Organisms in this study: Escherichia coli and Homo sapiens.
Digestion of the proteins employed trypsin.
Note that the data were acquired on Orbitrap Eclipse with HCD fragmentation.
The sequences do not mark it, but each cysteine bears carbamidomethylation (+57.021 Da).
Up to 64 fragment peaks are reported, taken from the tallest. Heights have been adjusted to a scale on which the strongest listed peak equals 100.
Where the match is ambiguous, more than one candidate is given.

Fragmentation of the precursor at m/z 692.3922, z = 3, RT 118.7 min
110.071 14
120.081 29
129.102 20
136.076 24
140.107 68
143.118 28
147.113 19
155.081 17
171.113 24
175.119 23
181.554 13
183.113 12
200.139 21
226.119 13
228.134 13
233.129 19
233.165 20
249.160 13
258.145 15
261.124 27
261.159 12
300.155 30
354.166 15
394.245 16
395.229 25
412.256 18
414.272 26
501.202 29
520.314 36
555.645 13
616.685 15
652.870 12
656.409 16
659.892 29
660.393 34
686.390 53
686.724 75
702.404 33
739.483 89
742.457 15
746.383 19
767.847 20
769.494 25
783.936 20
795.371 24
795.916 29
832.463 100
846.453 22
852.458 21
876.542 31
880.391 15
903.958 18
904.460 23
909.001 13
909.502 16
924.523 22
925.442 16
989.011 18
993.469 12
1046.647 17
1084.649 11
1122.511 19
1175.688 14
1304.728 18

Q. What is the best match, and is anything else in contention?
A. QVK[Propionyl]PYVEEGLHPQIIIR
Chance of being right: 0.90
Other contenders: nothing close

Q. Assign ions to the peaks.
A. 832.463 is y14²⁺, 739.483 is y6, 686.724 is precursor-NH3³⁺, 686.390 is precursor-H2O³⁺, 702.404 is y12²⁺, 876.542 is y7, 300.155 is EGL internal, 143.118 is GL-CO internal, 261.124 is PY internal, 395.229 is b3-NH3, 171.113 is GL internal, 136.076 is immonium Y, 175.119 is y1, 924.523 is y15²⁺, 200.139 is a2, 783.936 is y13²⁺, 233.129 is PY-CO internal, 412.256 is b3, 1304.728 is y11, 1046.647 is y9, 394.245 is b3-H2O, 616.685 is y15³⁺, 110.071 is immonium H, 1175.688 is y10, 226.119 is PQ internal, 228.134 is b2, 652.870 is y11²⁺